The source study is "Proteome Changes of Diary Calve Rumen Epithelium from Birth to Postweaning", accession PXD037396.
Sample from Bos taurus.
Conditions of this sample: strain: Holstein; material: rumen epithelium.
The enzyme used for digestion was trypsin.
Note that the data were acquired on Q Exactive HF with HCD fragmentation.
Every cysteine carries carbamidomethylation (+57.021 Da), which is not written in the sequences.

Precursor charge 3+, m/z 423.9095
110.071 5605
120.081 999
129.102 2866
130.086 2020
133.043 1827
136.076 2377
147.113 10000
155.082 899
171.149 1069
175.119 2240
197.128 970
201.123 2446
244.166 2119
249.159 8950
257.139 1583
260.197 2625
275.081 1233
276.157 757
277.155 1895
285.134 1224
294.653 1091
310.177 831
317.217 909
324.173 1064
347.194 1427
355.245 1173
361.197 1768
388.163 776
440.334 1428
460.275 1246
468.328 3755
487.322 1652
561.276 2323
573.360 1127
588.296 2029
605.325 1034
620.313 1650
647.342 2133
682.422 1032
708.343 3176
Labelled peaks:
147.11,y1
468.33,b4
129.10,y1-H2O
588.30,y5
130.09,y1-NH3
440.33,a4
355.25,b3
294.65,y5 2+
682.42,b6
120.08,b2-NH3 2+
First choice: RVVIVDPETNK
Confidence: 90%
Mods: none; Calculated monoisotopic mass: 1268.7089 Da; Share of listed intensity explained: 31%; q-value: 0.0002; Order not shown by the fragments: R1-V3, V5-D6, P7-N10